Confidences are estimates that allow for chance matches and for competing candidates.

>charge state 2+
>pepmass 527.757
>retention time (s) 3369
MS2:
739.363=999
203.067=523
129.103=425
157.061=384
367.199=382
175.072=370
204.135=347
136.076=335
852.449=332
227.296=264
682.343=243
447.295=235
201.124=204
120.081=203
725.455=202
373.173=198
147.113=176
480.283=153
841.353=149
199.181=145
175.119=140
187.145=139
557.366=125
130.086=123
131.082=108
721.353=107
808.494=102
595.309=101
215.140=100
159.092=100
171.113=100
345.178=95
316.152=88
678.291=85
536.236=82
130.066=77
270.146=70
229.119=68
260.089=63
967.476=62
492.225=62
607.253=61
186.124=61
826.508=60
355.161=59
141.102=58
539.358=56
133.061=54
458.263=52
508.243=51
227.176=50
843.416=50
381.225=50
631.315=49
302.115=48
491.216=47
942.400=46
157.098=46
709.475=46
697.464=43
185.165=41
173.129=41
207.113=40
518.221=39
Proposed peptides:
#1 SDLGSDLYGK, 0.99
Formula: C45H71N11O18
Calculated monoisotopic mass: 1053.4979 Da
Neutral mass: 1053.499 Da
Order not shown by the fragments: none
Fragment ions: 147.113 = y1 | 204.135 = y2 | 367.199 = y3 | 480.283 = y4 | 595.309 = y5 | 682.343 = y6 | 739.363 = y7 | 852.449 = y8 | 967.476 = y9 | 203.067 = b2 | 316.152 = b3 | 373.173 = b4 | 129.103 = y1-18 | 130.086 = y1-17 | 186.124 = y2-18 | 721.353 = y7-18 | 355.161 = b4-18 | 175.072 = a2 | 345.178 = a4 | 171.113 = LG internal | 201.124 = DL-28 internal | 229.119 = DL internal | 260.089 = GSD internal | 136.076 = Imm-Y

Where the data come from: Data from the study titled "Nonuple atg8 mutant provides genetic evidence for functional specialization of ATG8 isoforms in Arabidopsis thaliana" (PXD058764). The sample analysed here came from Arabidopsis thaliana. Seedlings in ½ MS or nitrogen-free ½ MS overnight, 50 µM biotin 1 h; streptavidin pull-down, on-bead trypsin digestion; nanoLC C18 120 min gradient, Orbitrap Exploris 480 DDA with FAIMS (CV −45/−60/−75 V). Conditions of this sample: strain: Col-0; material: seedlings, 7-day-old; extract: streptavidin pull-down of biotinylated proteins, on-bead trypsin digest. Protease: trypsin. The mass spectrometer used was Orbitrap Exploris 480, with HCD as the fragmentation method.